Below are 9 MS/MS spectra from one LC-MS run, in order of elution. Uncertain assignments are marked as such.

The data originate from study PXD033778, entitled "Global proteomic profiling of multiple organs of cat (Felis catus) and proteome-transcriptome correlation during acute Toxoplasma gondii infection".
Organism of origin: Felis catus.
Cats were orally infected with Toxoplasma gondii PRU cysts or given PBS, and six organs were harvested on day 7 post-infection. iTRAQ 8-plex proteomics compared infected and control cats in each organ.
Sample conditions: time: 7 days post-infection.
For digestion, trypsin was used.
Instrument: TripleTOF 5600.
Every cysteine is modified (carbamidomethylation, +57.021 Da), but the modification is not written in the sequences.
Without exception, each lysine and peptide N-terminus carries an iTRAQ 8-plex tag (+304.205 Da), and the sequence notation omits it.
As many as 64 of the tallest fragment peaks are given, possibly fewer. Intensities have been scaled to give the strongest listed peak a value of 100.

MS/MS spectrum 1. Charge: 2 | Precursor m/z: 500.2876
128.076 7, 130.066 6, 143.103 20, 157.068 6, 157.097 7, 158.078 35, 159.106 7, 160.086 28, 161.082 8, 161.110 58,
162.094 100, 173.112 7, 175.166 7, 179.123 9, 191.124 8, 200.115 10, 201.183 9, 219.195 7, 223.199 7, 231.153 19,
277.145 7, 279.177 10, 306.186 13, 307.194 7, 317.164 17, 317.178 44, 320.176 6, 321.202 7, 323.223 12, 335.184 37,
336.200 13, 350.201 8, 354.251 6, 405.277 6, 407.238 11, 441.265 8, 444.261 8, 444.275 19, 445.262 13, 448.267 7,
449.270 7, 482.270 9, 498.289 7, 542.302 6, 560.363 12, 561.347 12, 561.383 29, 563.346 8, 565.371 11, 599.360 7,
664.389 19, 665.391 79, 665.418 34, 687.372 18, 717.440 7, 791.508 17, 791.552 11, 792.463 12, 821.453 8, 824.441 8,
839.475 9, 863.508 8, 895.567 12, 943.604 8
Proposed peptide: not identified

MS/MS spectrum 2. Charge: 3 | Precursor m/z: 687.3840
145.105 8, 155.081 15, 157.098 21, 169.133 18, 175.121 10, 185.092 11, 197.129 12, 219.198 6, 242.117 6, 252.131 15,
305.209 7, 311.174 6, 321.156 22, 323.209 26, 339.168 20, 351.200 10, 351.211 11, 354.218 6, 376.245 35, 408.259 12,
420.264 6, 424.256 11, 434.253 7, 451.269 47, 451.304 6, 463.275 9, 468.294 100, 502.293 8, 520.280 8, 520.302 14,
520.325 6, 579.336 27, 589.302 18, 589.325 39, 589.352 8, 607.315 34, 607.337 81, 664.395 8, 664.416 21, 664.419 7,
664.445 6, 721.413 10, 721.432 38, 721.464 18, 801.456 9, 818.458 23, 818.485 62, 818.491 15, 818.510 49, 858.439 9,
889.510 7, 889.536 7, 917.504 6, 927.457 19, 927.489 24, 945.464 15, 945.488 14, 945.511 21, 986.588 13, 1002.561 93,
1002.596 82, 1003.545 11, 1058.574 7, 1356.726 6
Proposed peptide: unassigned

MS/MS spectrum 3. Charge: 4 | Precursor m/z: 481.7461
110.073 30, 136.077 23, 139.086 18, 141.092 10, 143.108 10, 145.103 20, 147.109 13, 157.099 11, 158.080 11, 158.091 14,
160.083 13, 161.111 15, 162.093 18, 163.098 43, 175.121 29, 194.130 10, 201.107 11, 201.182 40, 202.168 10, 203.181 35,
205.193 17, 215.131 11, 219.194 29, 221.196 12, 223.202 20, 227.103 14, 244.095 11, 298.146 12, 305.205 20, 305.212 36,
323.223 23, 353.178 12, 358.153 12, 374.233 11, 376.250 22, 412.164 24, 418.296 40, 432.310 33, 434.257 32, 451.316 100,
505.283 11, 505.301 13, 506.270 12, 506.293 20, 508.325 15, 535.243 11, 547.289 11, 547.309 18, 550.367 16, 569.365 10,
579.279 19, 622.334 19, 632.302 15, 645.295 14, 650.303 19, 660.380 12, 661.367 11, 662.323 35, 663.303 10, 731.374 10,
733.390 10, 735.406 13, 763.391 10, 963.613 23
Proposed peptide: unknown

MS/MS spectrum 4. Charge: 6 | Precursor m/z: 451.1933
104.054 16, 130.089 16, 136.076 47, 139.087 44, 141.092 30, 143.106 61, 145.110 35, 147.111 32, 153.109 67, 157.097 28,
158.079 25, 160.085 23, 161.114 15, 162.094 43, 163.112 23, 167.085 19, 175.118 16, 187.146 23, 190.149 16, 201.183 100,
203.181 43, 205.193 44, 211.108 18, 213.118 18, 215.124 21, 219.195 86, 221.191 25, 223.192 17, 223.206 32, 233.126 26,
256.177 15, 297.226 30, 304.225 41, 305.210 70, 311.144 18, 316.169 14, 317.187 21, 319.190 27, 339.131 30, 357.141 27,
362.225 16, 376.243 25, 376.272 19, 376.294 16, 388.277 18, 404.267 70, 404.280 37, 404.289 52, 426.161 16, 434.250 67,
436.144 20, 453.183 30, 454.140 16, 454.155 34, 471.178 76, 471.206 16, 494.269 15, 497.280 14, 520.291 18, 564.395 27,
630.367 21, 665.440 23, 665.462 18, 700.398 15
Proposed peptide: unknown

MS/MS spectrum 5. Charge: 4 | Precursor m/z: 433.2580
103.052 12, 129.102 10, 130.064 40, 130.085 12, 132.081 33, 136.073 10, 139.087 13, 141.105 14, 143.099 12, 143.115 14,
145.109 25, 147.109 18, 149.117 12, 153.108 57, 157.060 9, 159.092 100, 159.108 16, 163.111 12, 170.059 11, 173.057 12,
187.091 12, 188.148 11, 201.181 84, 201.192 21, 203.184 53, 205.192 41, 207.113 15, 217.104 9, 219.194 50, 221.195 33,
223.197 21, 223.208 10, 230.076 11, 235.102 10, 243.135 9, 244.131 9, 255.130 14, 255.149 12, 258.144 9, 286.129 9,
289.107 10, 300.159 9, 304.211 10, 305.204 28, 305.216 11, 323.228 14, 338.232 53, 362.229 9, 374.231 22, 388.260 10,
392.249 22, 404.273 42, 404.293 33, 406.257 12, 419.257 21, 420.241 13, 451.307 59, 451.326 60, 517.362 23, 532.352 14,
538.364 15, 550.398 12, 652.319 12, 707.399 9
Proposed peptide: unidentified

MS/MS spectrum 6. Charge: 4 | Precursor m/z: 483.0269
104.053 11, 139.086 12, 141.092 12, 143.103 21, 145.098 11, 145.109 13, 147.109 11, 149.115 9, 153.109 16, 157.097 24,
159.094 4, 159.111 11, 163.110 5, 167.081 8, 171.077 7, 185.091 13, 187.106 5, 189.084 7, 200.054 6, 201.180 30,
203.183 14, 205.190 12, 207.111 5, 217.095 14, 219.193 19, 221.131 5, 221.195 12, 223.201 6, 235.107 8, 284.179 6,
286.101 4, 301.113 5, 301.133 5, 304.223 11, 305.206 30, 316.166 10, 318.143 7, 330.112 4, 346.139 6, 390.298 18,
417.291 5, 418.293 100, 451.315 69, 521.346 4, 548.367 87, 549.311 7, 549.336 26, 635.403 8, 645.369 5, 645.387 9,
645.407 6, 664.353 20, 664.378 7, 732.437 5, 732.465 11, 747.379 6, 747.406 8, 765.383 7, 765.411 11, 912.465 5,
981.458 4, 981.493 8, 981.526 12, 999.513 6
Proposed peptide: no reliable match

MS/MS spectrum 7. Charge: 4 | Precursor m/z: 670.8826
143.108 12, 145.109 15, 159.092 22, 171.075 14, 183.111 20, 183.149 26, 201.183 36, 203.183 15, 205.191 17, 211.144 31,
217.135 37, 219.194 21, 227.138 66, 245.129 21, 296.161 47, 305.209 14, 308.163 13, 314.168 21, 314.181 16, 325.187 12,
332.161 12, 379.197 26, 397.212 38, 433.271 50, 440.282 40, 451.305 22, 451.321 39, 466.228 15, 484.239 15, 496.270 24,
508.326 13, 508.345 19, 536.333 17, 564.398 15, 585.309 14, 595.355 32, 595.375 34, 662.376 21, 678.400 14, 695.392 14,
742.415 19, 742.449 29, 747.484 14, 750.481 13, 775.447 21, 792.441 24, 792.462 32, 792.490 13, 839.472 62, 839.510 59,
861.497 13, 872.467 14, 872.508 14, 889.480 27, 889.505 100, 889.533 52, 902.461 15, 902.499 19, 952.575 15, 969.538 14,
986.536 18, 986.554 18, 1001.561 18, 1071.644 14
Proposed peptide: no peptide assigned

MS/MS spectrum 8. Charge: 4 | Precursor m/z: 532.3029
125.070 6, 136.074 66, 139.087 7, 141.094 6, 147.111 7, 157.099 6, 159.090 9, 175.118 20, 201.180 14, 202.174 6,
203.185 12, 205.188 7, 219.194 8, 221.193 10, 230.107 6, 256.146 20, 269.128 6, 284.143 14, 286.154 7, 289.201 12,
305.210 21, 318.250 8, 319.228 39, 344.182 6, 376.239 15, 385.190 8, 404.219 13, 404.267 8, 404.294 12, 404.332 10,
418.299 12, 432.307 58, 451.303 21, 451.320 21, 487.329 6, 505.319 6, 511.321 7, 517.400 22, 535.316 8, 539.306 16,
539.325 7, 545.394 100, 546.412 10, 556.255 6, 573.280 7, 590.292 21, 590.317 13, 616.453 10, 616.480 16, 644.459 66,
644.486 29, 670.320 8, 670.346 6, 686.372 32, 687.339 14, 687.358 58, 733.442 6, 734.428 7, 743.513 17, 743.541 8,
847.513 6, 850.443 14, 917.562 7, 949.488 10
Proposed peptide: no reliable match

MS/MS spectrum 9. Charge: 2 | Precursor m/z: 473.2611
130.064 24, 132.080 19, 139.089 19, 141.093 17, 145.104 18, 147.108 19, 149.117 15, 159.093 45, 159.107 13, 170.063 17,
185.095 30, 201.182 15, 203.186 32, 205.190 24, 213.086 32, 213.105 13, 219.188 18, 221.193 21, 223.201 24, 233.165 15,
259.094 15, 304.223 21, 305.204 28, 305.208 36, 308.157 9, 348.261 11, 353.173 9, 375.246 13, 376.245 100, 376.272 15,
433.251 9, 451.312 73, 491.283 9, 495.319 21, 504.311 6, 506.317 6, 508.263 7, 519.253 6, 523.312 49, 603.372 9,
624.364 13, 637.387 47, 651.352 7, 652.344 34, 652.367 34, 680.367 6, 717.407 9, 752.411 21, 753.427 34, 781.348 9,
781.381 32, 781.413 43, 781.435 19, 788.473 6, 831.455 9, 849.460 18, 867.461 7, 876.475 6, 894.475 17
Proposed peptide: no confident match